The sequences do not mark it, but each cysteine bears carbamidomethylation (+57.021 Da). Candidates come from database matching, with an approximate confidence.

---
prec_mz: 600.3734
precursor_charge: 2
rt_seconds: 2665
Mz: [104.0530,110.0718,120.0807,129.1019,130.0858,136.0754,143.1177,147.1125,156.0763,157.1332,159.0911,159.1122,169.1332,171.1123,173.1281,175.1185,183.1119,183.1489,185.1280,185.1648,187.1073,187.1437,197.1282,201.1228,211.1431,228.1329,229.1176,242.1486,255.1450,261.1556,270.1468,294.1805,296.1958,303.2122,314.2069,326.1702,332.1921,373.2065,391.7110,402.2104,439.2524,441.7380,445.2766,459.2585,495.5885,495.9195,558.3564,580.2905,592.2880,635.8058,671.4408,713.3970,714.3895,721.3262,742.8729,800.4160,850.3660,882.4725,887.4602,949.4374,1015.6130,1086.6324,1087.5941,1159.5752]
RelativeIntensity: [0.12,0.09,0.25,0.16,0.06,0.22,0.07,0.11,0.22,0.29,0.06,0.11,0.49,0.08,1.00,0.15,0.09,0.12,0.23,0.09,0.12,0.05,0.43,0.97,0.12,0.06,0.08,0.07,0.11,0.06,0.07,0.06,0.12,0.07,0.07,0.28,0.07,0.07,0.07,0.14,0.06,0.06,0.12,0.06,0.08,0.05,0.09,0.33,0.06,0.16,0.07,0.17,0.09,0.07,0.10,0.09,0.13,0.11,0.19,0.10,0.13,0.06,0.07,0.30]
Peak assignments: 147.11 [y1 +K]; 261.16 [y2 +N]; 332.19 [y3 +A]; 445.28 [y4 +L]; 558.36 [y5 +I]; 671.44 [y6 +L]; 1015.61 [y10]; 185.13 [b2 +LA]; 242.15 [b3 +G]; 129.10 [y1-H2O]; 130.09 [y1-NH3]; 157.13 [a2]
Likeliest peptide: LAGSSLLILANK
Confidence in the match: 90%
Alternatives: none in contention
Modifications: none
Elemental formula: C54H98N14O16
Monoisotopic mass: 1198.7285 Da
Error: +3.1 ppm
Cleavages seen: 8 of 11
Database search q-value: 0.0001
From protein: ADP-ribosylation factor-like protein 2 (ARL2, Q9ZPX1)
Position in protein: 115-126
Precursor neutral mass: 1198.732 Da

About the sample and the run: Species: Arabidopsis thaliana. Recorded for this sample: material: anthers; time: flower stage 12-15; genotype: QQS overexpression (35S:QQS-Flag); extract: anti-FLAG immunoprecipitation. The protease used was trypsin. The mass spectrometer used was LTQ, with HCD as the fragmentation method.